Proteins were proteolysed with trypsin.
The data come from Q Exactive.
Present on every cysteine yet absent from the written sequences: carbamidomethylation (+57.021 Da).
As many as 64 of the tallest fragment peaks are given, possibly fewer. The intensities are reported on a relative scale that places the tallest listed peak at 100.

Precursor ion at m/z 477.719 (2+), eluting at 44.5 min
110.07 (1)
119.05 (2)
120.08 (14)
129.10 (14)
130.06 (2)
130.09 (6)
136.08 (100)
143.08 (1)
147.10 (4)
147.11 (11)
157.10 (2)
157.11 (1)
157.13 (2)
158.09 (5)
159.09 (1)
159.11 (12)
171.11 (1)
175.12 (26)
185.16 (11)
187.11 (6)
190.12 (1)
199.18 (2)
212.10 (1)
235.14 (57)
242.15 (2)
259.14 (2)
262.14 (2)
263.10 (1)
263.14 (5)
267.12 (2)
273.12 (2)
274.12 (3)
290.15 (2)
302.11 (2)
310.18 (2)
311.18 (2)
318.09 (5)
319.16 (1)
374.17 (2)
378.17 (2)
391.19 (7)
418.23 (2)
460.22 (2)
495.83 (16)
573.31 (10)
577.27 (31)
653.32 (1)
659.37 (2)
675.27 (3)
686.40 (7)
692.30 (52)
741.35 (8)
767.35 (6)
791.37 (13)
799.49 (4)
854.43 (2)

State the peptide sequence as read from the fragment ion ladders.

The precursor sits at m/z 477.719 with charge 2+, so the neutral mass is 953.423 Da.

y ions: C-terminus first, starting mass water plus a proton (19.018):
y1 175.12: +156.10 = R
y2 290.15: +115.03 = D
y3 391.19: +101.04 = T
y4 577.27: +186.08 = W
y5 692.30: +115.03 = D
y6 791.37: +99.07 = V
What is left from the last y ion to MH+: 163.06 = Y

Series: b; read from: N-terminus; start: a proton (1.007):
b2 263.14: +262.13 = a gap that could be V + Y
b3 378.17: +115.03 = D

The spectrum is assigned to YVDWTDR, calculated mass 953.424 Da.

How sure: 0.99
Identified fragments: 136.08 imm(Y); 235.14 a2; 692.30 y5; 577.27 y4; 175.12 y1; 791.37 y6; 391.19 y3; 263.14 b2; 158.09 y1-NH3; 274.12 int(DW-CO); 675.27 y5-NH3; 290.15 y2; 302.11 int(DW); 378.17 b3; 374.17 y3-NH3; 273.12 y2-NH3; 157.11 y1-H2O; 159.09 imm(W)